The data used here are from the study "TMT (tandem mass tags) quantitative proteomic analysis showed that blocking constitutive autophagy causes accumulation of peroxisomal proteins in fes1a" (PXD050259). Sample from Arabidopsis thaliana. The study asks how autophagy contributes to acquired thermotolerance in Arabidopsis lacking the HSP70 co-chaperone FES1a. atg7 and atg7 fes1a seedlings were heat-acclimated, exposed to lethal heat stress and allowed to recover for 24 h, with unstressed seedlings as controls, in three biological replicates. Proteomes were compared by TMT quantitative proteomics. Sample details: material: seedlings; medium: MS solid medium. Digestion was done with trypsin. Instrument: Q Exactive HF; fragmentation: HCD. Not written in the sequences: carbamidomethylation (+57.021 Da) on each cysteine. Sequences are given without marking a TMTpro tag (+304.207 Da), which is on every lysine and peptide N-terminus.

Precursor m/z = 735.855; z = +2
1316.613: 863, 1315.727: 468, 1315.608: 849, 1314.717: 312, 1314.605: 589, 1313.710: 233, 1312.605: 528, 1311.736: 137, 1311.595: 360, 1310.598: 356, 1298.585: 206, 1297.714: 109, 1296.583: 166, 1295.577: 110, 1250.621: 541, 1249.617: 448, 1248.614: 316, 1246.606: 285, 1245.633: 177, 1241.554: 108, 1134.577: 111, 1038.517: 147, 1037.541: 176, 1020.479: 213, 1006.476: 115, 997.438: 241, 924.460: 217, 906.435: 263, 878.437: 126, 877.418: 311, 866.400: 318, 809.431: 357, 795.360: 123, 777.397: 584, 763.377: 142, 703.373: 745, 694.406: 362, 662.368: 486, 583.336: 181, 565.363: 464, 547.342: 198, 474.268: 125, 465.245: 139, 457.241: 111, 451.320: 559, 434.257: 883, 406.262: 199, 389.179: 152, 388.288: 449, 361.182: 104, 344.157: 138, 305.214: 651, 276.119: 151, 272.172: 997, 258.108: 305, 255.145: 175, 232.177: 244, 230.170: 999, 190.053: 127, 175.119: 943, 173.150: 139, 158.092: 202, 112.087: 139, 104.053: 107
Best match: CENSAMLGER
Chance of being right: 0.99
Elemental formula: C52[13C]7H100N16[15N]2O21S2 | Explained intensity: 19% | Residues whose order the peaks leave open: G8-E9
Fragment matches:
* 104.053 = immonium M
* 112.087 = immonium R-NH3
* 158.092 = y1-NH3
* 175.119 = y1
* 305.214 = tag ion
* 344.157 = y3-NH3
* 361.182 = y3
* 457.241 = y4-NH3
* 465.245 = b1
* 474.268 = y4
* 763.377 = y7
* 795.360 = b4
* 866.400 = b5
* 877.418 = y8
* 997.438 = b6
* 1296.583 = b9